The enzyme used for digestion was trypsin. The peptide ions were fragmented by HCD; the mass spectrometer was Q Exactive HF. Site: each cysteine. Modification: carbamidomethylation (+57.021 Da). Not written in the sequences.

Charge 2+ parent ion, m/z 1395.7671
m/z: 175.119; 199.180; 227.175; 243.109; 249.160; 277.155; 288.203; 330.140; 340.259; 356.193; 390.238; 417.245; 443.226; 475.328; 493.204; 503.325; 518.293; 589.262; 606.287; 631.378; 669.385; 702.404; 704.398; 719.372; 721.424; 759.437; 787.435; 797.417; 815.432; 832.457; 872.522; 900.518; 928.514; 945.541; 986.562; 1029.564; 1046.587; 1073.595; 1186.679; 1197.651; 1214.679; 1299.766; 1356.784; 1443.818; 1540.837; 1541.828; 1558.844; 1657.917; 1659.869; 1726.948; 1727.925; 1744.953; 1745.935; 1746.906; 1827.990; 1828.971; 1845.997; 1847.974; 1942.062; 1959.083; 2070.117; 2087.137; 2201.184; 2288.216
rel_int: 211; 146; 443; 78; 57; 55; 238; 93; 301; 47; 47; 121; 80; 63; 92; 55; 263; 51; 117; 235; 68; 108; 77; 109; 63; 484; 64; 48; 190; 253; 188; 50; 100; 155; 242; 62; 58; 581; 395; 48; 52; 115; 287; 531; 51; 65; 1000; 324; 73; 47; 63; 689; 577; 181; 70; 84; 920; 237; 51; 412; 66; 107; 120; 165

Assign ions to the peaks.
175.119 [y1 +R], 288.203 [y2 +L], 417.245 [y3 +E], 518.293 [y4 +T], 631.378 [y5 +L], 759.437 [y7 +GA], 872.522 [y8 +L], 986.562 [y9 +N], 1073.595 [y10 +S], 1186.679 [y11 +L], 1299.766 [y12 +L], 1356.784 [y13 +G], 1443.818 [y14 +S], 1558.844 [y15 +D], 1657.917 [y16 +V], 1744.953 [y17 +S], 1845.997 [y18 +T], 1959.083 [y19 +L], 2087.137 [y20 +Q], 2201.184 [y21 +N], 2288.216 [y22 +S], 227.175 [b2 +LL], 340.259 [b3 +L], 503.325 [b4 +Y], 704.398 [b6 +SN], 832.457 [b7 +Q], 945.541 [b8 +L], 1046.587 [b9 +T], 1540.837 [y15-H2O], 1541.828 [y15-NH3], 1726.948 [y17-H2O], 1727.925 [y17-NH3], 1827.990 [y18-H2O], 1828.971 [y18-NH3], 1942.062 [y19-NH3], 2070.117 [y20-NH3], 815.432 [b7-NH3], 928.514 [b8-NH3], 1029.564 [b9-NH3], 1214.679 [b11-H2O], 199.180 [a2], 475.328 [a4], 243.109 [internal NQ], 249.160 [internal LY-CO], 277.155 [internal LY], 330.140 [internal SNQ], 356.193 [internal NQL], 390.238 [internal LLY], 443.226 [internal SNQL], 493.204 [internal YSNQ]

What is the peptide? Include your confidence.
LLLYSNQLTSVDSGLLSNLGALTELR (99%)